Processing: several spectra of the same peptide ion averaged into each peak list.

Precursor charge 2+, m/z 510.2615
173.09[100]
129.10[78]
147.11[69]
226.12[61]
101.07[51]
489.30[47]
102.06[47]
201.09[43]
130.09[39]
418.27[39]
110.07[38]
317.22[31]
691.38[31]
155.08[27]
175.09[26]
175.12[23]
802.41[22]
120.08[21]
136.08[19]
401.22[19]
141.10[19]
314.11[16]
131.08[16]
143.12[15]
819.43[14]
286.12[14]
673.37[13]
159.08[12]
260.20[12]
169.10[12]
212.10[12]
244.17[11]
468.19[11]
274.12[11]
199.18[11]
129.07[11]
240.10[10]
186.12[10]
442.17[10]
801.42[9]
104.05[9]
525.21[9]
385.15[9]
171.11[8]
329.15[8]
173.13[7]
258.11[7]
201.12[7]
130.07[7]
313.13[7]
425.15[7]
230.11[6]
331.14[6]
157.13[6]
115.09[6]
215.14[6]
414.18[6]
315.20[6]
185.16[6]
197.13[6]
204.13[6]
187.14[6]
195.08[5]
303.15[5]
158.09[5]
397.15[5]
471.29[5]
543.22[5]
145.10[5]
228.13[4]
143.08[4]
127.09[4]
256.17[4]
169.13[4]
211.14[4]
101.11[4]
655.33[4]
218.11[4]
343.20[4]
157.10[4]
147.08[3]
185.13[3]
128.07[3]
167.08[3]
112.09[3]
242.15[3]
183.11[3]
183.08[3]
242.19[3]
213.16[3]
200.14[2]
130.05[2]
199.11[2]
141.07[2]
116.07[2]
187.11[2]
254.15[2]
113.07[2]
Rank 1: AEQW[Oxidation]ATGLK (99%)
Modified residues: oxidation on W4; Monoisotopic mass: 1018.5084 Da; Matched intensity: 53%; Source protein: Outer membrane porin F (ompF, P02931); Order not fixed by the main ion series: A1-E2
Fragment annotation:
173.09	a2+
129.10	y1-H2O+
147.11	y1+
101.07	imm Q
489.30	y5+
102.06	imm E
201.09	b2+
130.09	y1-NH3+
418.27	y4+
317.22	y3+
691.38	y6+
802.41	y7-NH3+
401.22	y7-H2O++
819.43	y7+
673.37	y6-H2O+
260.20	y2+
212.10	ATG-H2O internal
801.42	y7-H2O+
329.15	b3+
201.12	y4-NH3++
230.11	ATG internal
471.29	y5-H2O+
101.11	imm K
343.20	ATGL internal
183.08	b2-H2O+
242.19	y2-H2O+

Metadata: Organism: Escherichia coli. The fragmentation method was HCD.